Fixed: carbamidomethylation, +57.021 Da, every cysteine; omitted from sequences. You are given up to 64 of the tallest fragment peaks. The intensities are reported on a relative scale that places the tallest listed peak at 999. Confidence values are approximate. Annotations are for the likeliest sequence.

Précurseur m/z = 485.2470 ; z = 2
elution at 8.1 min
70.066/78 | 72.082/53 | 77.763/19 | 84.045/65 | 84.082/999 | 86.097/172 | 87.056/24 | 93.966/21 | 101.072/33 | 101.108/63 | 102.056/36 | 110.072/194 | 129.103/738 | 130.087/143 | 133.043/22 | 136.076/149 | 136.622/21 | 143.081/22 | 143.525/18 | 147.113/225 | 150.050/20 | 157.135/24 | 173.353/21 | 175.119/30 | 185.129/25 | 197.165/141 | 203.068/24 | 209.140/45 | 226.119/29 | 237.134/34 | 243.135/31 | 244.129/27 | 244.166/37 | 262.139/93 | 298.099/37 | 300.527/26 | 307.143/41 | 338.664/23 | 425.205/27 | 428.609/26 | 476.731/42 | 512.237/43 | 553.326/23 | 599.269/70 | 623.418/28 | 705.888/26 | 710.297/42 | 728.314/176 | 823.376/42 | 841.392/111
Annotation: immonium E-H2O = 84.045 | immonium K-NH3 = 84.082 | immonium L/I = 86.097 | a1 = 101.108 | immonium E = 102.056 | y1-H2O = 129.103 | y1-NH3 = 130.087 | immonium Y = 136.076 | y1 = 147.113 | y2-H2O = 244.129 | y2 = 262.139 | y3 = 425.205 | precursor-NH3++ = 476.731 | y4 = 512.237 | y5 = 599.269 | y6-H2O = 710.297 | y6 = 728.314 | b7 = 823.376 | y7 = 841.392
Candidates, best first:
1. KIESSYDK, 0.99
Chemical formula: C42H68N10O16 | Order not fixed by the main ion series: none

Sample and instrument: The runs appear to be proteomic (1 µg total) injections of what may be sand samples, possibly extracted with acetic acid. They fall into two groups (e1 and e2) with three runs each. The enzyme used for digestion was trypsin. Fragmentation was carried out by HCD.